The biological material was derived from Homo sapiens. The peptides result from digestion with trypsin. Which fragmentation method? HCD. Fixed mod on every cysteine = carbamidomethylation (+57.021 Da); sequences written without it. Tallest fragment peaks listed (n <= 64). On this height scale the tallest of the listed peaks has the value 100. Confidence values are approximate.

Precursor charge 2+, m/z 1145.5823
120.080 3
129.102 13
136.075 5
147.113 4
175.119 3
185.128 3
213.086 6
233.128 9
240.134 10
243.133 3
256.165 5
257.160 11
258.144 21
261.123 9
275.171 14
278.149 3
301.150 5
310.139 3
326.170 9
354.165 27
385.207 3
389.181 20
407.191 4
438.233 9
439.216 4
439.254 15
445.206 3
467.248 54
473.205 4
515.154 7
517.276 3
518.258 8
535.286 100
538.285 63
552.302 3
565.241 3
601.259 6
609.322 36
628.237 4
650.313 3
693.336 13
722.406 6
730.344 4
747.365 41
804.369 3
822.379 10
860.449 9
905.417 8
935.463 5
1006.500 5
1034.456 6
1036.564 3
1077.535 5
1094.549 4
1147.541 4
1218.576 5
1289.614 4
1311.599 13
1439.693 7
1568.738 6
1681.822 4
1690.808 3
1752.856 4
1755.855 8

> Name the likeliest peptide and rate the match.
(-17.03)-QEILAALEKGCSFLPDPYQK
Reliability: 0.99

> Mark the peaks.
147.113 [y1] | 275.171 [y2] | 438.233 [y3] | 535.286 [y4] | 650.313 [y5] | 747.365 [y6] | 860.449 [y7] | 1094.549 [y9] | 1311.599 [y11] | 1439.693 [y12] | 1568.738 [y13] | 1681.822 [y14] | 1752.856 [y15] | 354.165 [b3] | 467.248 [b4] | 538.285 [b5] | 609.322 [b6] | 722.406 [b7] | 1036.564 [b10] | 1755.855 [b16] | 129.102 [y1-H2O] | 257.160 [y2-H2O] | 258.144 [y2-NH3] | 517.276 [y4-H2O] | 518.258 [y4-NH3] | 730.344 [y6-NH3] | 213.086 [a2] | 326.170 [a3] | 439.254 [a4] | 185.128 [int(LA)] | 233.128 [int(PY-CO)] | 243.133 [int(EI)] | 256.165 [int(LAA)] | 261.123 [int(PY)] | 310.139 [int(PDP)] | 385.207 [int(AALE)] | 389.181 [int(PYQ)] | 473.205 [int(PDPY)] | 601.259 [int(PDPYQ)] | 120.080 [F immonium] | 136.075 [Y immonium]

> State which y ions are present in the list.
y1, y2, y3, y4, y5, y6, y7, y9, y11, y12, y13, y14 and y15.

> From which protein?
Prosaposin (PSAP, P07602), residues 430 to 449.